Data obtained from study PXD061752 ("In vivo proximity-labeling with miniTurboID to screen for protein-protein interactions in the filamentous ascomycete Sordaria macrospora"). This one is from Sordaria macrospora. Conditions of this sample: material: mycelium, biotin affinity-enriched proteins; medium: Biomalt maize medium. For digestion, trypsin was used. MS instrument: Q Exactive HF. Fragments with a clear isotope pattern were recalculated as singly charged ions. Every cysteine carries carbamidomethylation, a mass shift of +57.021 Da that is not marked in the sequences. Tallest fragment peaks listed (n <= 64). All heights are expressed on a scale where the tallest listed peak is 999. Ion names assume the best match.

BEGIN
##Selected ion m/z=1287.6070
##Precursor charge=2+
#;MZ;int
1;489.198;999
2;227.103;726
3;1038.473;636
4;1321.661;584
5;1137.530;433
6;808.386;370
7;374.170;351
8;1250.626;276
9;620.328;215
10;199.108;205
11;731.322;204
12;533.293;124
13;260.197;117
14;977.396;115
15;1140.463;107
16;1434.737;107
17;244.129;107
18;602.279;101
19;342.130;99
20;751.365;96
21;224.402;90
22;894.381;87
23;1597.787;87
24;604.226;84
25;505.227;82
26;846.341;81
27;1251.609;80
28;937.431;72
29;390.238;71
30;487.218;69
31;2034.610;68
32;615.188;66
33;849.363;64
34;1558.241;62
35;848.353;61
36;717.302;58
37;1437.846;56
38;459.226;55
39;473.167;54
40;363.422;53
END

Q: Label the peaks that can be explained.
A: y2 +LK = 260.197 | y5 +GSE = 533.293 | y6 +S = 620.328 | y7 +M = 751.365 | y8 +G = 808.386 | y9 +E = 937.431 | y10 +T = 1038.473 | y11 +V = 1137.530 | y12 +L = 1250.626 | y13 +A = 1321.661 | y14 +I = 1434.737 | y15 +Y = 1597.787 | b4 = 473.167 | b7 +FDL = 848.353 | b8 +E = 977.396 | b9 +Y = 1140.463 | int PE-CO = 199.108 | int PE = 227.103 | int DPE = 342.130 | int PEF = 374.170 | int DPEF = 489.198 | int EFDL = 505.227 | int PEFDL = 602.279 | int PEFDLE = 731.322 | b7 iso1 = 849.363

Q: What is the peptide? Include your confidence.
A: MDPEFDLEYIALVTEGMSGSELK (confident)